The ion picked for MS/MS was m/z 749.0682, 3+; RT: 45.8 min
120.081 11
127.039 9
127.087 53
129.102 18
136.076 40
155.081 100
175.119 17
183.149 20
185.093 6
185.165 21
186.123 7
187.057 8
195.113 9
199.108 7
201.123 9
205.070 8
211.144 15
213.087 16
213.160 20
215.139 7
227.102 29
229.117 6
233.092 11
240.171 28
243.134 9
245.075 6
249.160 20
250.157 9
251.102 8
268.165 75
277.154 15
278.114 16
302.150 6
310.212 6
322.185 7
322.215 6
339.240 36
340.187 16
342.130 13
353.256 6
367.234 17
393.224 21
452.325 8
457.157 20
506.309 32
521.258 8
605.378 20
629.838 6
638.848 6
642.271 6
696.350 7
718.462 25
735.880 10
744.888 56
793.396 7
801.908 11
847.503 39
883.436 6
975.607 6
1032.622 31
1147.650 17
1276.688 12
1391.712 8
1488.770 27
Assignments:
175.119,y1+
322.185,y2+
393.224,y3+
506.309,y4+
605.378,y5+
718.462,y6+
847.503,y7+
975.607,y8+
1032.622,y9+
1147.650,y10+
1276.688,y11+
638.848,y11++
1391.712,y12+
1488.770,y13+
744.888,y13++
801.908,y14++
883.436,y15++
155.081,b2+
268.165,b3+
367.234,b4+
629.838,y11-H2O++
735.880,y13-H2O++
793.396,y14-NH3++
250.157,b3-H2O+
127.087,a2+
240.171,a3+
339.240,a4+
183.149,PL-CO internal
185.093,PD-CO internal
185.165,LV-CO internal
186.123,GK internal
211.144,PL internal
213.087,PD internal
213.160,LV internal
215.139,EL-CO internal
243.134,EL internal
245.075,DE internal
249.160,IY-CO internal
277.154,IY internal
278.114,YN internal
310.212,PLV internal
342.130,PDE internal
457.157,PDED internal
642.271,PDEDGK internal
120.081,imm. F
136.076,imm. Y
Possible peptides:
- GPLVIYNPDEDGKELVLAFR | secure, 99%
Calculated mass: 2244.1790 Da; Precursor mass error: +1.7 ppm; Share of listed intensity explained: 84%; Bonds covered: 18 of 19; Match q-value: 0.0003; Residues whose order the peaks leave open: G1-P2

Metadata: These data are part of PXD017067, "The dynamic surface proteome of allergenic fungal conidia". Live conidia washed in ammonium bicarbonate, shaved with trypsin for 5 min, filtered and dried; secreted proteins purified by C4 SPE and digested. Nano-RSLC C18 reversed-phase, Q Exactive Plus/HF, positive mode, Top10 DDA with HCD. Sample details: organism: Alternaria alternata; material: resting conidia. Digested with trypsin.